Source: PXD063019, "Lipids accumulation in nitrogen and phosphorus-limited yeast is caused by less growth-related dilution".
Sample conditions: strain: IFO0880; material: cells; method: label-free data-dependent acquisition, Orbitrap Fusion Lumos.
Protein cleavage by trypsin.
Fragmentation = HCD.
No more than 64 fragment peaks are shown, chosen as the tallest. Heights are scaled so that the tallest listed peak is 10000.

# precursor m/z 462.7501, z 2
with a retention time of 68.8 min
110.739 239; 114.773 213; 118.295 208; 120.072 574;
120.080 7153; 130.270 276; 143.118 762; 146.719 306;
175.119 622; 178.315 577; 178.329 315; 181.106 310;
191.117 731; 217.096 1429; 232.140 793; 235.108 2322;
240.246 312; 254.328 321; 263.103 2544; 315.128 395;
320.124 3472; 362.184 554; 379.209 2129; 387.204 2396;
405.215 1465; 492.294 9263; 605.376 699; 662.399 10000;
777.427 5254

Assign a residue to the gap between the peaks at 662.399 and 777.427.
The gap amounts to 115.028; the matching residue is aspartate (D) at residue mass 115.027.

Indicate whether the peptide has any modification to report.
None to report.

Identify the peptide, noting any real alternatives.
1) FDGILFGR: 99%

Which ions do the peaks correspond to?
175.119 → y1
232.140 → y2
379.209 → y3
492.294 → y4
605.376 → y5
662.399 → y6
777.427 → y7
263.103 → b2
320.124 → b3
362.184 → y3-NH3
235.108 → a2
120.080 → immonium F